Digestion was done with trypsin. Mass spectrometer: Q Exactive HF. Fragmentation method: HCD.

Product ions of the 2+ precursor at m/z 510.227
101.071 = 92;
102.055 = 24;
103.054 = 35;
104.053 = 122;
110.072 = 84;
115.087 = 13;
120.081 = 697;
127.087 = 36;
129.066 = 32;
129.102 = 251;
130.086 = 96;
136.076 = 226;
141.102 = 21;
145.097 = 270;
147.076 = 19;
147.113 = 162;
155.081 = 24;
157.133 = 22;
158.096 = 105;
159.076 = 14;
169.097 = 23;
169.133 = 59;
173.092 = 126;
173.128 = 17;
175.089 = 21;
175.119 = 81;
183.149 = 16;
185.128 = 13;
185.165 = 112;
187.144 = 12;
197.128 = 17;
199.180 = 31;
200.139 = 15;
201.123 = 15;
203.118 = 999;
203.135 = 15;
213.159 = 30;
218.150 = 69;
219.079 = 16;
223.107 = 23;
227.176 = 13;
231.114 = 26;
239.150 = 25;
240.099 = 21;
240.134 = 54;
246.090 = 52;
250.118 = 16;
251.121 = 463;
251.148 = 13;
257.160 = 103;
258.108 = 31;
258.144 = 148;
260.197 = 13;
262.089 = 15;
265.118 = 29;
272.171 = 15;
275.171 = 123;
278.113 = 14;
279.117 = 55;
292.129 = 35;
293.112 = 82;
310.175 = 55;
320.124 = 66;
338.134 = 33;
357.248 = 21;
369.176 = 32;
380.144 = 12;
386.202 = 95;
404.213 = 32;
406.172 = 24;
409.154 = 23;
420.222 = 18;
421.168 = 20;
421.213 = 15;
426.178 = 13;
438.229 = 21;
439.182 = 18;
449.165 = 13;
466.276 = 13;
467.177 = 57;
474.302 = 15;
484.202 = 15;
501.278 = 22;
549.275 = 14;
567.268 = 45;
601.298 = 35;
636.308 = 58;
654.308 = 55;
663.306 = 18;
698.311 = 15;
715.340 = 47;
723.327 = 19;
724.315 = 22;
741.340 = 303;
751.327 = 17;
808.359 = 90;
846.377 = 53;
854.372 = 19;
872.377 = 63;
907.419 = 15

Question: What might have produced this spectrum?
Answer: FMSSYEQK
Chance of being right: 99%

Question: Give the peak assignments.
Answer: 101.07 [immonium Q]; 102.06 [immonium E]; 104.05 [immonium M]; 120.08 [immonium F]; 129.10 [y1-H2O]; 130.09 [y1-NH3]; 136.08 [immonium Y]; 147.11 [y1]; 219.08 [internal MS]; 240.10 [internal EQ-H2O]; 251.12 [a2]; 257.16 [y2-H2O]; 258.11 [internal EQ]; 258.14 [y2-NH3]; 265.12 [internal YE-CO]; 275.17 [y2]; 279.12 [b2]; 293.11 [internal YE]; 320.12 [internal SSY-H2O]; 338.13 [internal SSY]; 380.14 [internal SYE]; 386.20 [y3-H2O]; 404.21 [y3]; 421.17 [internal YEQ]; 467.18 [internal SSYE]; 654.31 [y5]; 723.33 [y6-H2O]; 724.32 [y6-NH3]; 741.34 [y6]; 854.37 [y7-H2O]; 872.38 [y7]